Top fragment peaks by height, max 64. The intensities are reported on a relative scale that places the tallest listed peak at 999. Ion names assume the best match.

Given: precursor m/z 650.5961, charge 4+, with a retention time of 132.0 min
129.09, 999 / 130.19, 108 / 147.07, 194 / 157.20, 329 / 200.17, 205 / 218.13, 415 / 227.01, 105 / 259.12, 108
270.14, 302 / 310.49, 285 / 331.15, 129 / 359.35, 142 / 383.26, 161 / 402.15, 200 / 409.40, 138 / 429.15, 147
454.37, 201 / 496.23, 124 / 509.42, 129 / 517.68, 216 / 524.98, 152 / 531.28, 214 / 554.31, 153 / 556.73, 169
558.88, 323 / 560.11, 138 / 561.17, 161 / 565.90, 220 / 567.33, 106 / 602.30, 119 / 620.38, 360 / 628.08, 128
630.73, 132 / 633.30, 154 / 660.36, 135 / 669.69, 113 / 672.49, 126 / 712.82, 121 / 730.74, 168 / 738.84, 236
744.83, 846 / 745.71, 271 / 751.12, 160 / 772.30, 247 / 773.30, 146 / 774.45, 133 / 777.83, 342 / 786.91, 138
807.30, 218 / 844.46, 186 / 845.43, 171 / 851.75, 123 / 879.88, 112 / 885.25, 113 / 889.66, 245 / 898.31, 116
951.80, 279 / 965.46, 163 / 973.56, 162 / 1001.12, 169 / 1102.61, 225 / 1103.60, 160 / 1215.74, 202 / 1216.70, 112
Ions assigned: {"y1": 147.07, "y2": 218.13, "y3": 331.15, "y4": 402.15, "y5": 531.28, "y6": 660.36, "y8": 844.46, "y9": 973.56, "y10": 1102.61, "y11": 1215.74, "y12^2+": 672.49, "y21^3+": 777.83, "b2": 157.20, "b3": 270.14, "b5": 496.23, "a2 or y1-18": 129.09, "y21-98^3+ or y20^3+": 744.83, "y10 isotope": 1103.60, "y11 isotope": 1216.70}
Plausible peptides:
  GVIPERAPS[+79.9663]PTAKLEEALEEAIAK: fairly confident
Modifications: phosphorylation on S9
Chemical formula: C111H188N29O40P
Backbone bonds with an ion: 14 of 23
Species: Saccharomyces cerevisiae
Observed mass: 2598.355 Da

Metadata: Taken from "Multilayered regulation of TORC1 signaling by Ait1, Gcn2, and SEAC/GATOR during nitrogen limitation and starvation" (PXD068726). Biological source: Saccharomyces cerevisiae. Enzymatic digestion was performed using trypsin. Acquisition instrument: Orbitrap Fusion Lumos. Fragment m/z values are accurate only to about 0.5.